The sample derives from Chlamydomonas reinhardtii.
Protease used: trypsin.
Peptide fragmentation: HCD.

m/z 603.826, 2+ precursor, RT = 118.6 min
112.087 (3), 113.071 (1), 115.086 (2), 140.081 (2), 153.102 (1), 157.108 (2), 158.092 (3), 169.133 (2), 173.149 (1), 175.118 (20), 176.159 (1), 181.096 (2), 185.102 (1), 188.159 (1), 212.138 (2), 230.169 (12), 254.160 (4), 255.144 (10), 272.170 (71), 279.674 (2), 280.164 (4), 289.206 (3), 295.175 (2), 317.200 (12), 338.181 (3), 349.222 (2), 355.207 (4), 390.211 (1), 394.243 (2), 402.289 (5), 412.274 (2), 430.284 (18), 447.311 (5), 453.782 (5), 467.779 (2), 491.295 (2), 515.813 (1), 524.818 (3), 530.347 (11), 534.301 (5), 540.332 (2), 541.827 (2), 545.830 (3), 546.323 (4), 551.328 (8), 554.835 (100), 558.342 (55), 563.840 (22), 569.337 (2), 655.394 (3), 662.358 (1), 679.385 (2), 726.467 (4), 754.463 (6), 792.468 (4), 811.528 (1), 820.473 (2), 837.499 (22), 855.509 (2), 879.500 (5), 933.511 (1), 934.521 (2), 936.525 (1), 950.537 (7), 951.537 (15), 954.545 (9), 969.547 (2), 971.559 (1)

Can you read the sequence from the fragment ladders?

Taking the precursor at m/z 603.826 with its charge of 2+, we get a neutral mass of 1205.637 Da.

b fragments, read from the N-terminus, starting with one proton (1.007):
b1 317.200: +316.193 = S with the terminal +229.16
b2 430.284: +113.084 = L/I
b3 558.342: +128.058 = Q
b4 655.394: +97.052 = P
b5 754.463: +99.069 = V
Difference between MH+ less water and the last b ion: 434.17 = unidentified residues

These singly charged ions give only part of the sequence: [+229.1629]-SLQPV<434.17>. Read L as L or I.

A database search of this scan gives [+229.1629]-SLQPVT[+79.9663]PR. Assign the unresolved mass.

T[+79.9663]PR weighs 434.168, for the gap of 434.17.
Total: 1205.637 Da calculated, 1205.637 Da from the precursor.

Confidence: very strong
Matched peaks: 554.84 (p-H3PO4²⁺), 272.17 (y2), 558.34 (b3), 837.50 (b6-H3PO4), 175.12 (y1), 430.28 (b2), 230.17 (tag ion), 317.20 (b1), 530.35 (a3), 255.14 (y2-NH3), 551.33 (y5-H3PO4), 754.46 (b5), 402.29 (a2), 355.21 (y3-H3PO4), 726.47 (a5), 792.47 (y7-H3PO4), 254.16 (y2-H2O), 655.39 (b4), 158.09 (y1-NH3), 289.21 (a1), 112.09 (immonium R-NH3), 679.39 (y6-H3PO4), 540.33 (b3-H2O), 412.27 (b2-H2O), 157.11 (y1-H2O)